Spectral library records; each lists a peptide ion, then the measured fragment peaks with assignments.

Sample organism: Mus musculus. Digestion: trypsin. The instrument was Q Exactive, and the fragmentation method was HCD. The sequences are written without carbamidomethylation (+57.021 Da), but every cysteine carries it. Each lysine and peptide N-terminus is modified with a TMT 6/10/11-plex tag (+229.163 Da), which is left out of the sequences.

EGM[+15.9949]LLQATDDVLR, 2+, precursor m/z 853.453
101.07 = 53 imm(Q)
101.12 = 49
110.07 = 55
120.08 = 101
136.08 = 39
158.09 = 65 y1-NH3
175.12 = 427 y1
230.17 = 312 whole tag
248.18 = 93
271.18 = 73 y2-NH3
288.20 = 61 y2
331.22 = 111 a1
359.21 = 165 b1
376.28 = 60
387.27 = 338 y3
416.23 = 69 b2
499.27 = 110 b3-CH4SO
502.30 = 240 y4
558.35 = 45
612.35 = 112 b4-CH4SO
725.44 = 118 b5-CH4SO
758.38 = 57
786.41 = 199
789.41 = 60 y7
800.43 = 39
812.45 = 43
821.45 = 1000 precursor-CH4SO++
845.94 = 48
917.47 = 50 y8
971.48 = 40
1030.55 = 65 y9
1140.61 = 74 b9-CH4SO
1143.64 = 54 y10
1255.64 = 154 b10-CH4SO
1283.69 = 136 y12-CH4SO
1354.70 = 43 b11-CH4SO
1412.74 = 40
1483.77 = 43
1484.78 = 141
1487.78 = 97
Assignment confidence: 0.99

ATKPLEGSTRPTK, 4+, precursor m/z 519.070
101.07 = 139
110.07 = 558
136.08 = 145
167.06 = 191
175.12 = 198
230.17 = 1000 whole tag
248.18 = 509
299.06 = 653
301.21 = 115 b1
329.19 = 122
329.24 = 390
344.98 = 168
366.26 = 141
376.28 = 464 y1
380.26 = 267 b3++
401.23 = 212
448.31 = 121
476.31 = 334
477.32 = 133 y2
480.27 = 206
485.33 = 138 b5++
487.30 = 103
488.29 = 246 y7++
497.80 = 109
505.32 = 115
515.30 = 120
549.85 = 165 b6++
571.34 = 203
572.67 = 187
574.38 = 518 y3
578.36 = 139 b7++
602.37 = 155
605.32 = 105
615.37 = 136
639.05 = 225
639.38 = 688
657.88 = 221 y10++
680.91 = 107
691.36 = 207
880.01 = 166
Assignment confidence: 0.99

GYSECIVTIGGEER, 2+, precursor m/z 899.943
110.07 = 400
138.05 = 383
168.07 = 130
175.12 = 451 y1
204.09 = 114
230.17 = 1000 whole tag
241.11 = 131
242.11 = 188
243.12 = 154
248.18 = 358
287.19 = 210 b1
301.24 = 157
304.14 = 185
304.16 = 349 y2
305.14 = 268
306.15 = 247
329.24 = 150
376.28 = 158
382.20 = 176
422.26 = 158 a2
437.19 = 121
450.25 = 133 b2
467.25 = 161
516.79 = 126
547.25 = 117 y5
666.33 = 154 b4
682.35 = 133
761.38 = 125 y7
763.39 = 215
826.36 = 323 b5
860.45 = 113 y8
933.50 = 139
939.44 = 255 b6
1038.51 = 199 b7
1133.55 = 127 y10
1139.56 = 145 b8
1349.63 = 146 y12
1569.72 = 116
1640.75 = 139
1641.75 = 290
Assignment confidence: 0.99

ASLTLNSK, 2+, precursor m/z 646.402
110.07 = 115
120.08 = 53
136.08 = 52
173.15 = 69
175.12 = 105
176.16 = 57
186.15 = 46
188.16 = 84
229.17 = 61
230.17 = 1000 whole tag
248.18 = 123
273.21 = 149 a1
301.21 = 211 b1
360.24 = 48 a2
367.23 = 44
375.27 = 55
376.28 = 317 y1
388.24 = 227 b2
463.31 = 144 y2
473.33 = 134 a3
501.32 = 143 b3
558.34 = 46
570.38 = 104
577.35 = 165 y3
602.37 = 220 b4
608.27 = 54
637.40 = 63 precursor-H2O++
637.89 = 54 precursor-NH3++
690.43 = 101 y4
715.45 = 106 b5
791.48 = 134 y5
829.50 = 102 b6
904.57 = 52 y6
916.53 = 48 b7
934.54 = 44
991.60 = 128 y7
1062.63 = 76
1133.67 = 106
1134.67 = 243
1136.68 = 178
Assignment confidence: 0.99

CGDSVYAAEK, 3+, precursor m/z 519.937
100.04 = 28
102.06 = 33 imm(E)
110.07 = 43
115.09 = 41 int. AA-CO
118.05 = 58
119.05 = 58
136.08 = 1000 imm(Y)
143.08 = 31 int. AA
173.09 = 31 int. AE-CO
175.12 = 28
188.16 = 21
201.09 = 30 int. AE
207.11 = 88 int. YA-CO
211.07 = 21
229.08 = 19
230.17 = 251 whole tag
235.11 = 50 int. YA
244.16 = 23 y2-H2O++
247.11 = 21
248.18 = 98
272.19 = 38
351.67 = 22
376.28 = 284 y1
390.20 = 37 b1
447.22 = 23 b2
487.31 = 44 y2-H2O
498.96 = 21
505.32 = 246 y2
562.25 = 261 b3
576.35 = 272 y3
621.28 = 43 a4
631.27 = 105 b4-H2O
647.39 = 147 y4
649.28 = 383 b4
720.35 = 172 a5
730.34 = 40 b5-H2O
748.35 = 373 b5
810.45 = 45 y5
883.42 = 25 a6
911.41 = 57 b6
Assignment confidence: 0.99

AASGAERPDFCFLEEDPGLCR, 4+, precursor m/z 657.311
102.06 = 162 imm(E)
116.02 = 61
120.08 = 760 imm(F)
133.04 = 152 imm(C(cam))
136.08 = 44
155.08 = 78 int. PG
175.12 = 161 y1
213.09 = 65 int. PD
230.17 = 172 whole tag
241.08 = 80
243.13 = 51 int. LE
268.17 = 43 int. PGL
301.21 = 66 b1
301.66 = 203 y5++
318.12 = 72 y2-NH3
335.15 = 58 y2
376.28 = 109
390.22 = 80
436.74 = 57 b7++
448.23 = 41 y3
475.34 = 57
505.25 = 179 y4
542.78 = 506 b9++
546.38 = 70
585.28 = 80 y5-NH3
590.79 = 51
602.31 = 1000 y5
616.32 = 175 b10++
624.83 = 76
650.83 = 286
682.33 = 187
696.33 = 376 b11++
755.87 = 395
769.87 = 242 b12++
812.41 = 69
826.41 = 49 b13++
846.37 = 43 y7
855.45 = 47 b7-NH3
890.93 = 54 b14++
975.42 = 67 y8
Assignment confidence: 0.99